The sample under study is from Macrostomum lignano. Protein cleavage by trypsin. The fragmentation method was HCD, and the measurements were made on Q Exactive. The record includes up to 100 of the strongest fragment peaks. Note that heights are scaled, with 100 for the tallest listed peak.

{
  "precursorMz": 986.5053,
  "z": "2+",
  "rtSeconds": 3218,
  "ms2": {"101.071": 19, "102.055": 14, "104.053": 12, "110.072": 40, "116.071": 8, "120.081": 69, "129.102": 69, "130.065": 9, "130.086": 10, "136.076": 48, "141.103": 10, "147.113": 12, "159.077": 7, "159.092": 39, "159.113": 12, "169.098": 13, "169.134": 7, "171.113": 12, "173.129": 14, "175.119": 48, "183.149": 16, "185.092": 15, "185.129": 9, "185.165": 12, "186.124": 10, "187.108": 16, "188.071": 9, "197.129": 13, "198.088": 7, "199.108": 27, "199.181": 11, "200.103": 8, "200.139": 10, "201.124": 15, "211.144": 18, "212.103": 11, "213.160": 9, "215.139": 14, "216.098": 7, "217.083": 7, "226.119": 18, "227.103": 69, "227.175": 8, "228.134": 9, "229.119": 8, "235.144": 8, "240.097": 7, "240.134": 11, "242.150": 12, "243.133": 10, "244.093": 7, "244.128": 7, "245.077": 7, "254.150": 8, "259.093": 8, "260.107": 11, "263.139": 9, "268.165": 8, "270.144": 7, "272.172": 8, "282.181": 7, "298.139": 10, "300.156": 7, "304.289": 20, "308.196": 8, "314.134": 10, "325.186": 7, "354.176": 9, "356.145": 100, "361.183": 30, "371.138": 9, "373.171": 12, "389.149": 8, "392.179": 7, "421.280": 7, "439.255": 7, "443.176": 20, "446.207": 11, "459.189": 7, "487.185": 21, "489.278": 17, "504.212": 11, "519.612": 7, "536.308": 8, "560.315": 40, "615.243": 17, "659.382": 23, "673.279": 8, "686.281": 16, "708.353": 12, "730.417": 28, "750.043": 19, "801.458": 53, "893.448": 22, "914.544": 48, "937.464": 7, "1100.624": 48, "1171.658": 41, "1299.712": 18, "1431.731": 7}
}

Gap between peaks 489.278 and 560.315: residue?
A residue mass of 71.037, that of alanine (A), matches the observed gap of 71.037.

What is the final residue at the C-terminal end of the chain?
Arginine (R).

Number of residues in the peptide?
It contains 18 residues.

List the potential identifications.
VSPEEMQAWLAAVAKGER (99%)

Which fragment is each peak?
mz,ion
356.145,internal PEE
801.458,y8
1100.624,y10
175.119,y1
914.544,y9
1171.658,y11
560.315,y5
159.092,immonium W
361.183,y3
730.417,y7
659.382,y6
893.448,y16 2+
487.185,internal PEEM
443.176,internal SPEE
101.071,immonium Q
1299.712,y12
615.243,internal PEEMQ
489.278,y4
187.108,b2
686.281,internal PEEMQA
102.055,immonium E
169.098,b2-H2O
242.150,internal AAV
159.113,a2
104.053,immonium M
314.134,internal SPE
371.138,internal EMQ-H2O
673.279,b6
389.149,internal EMQ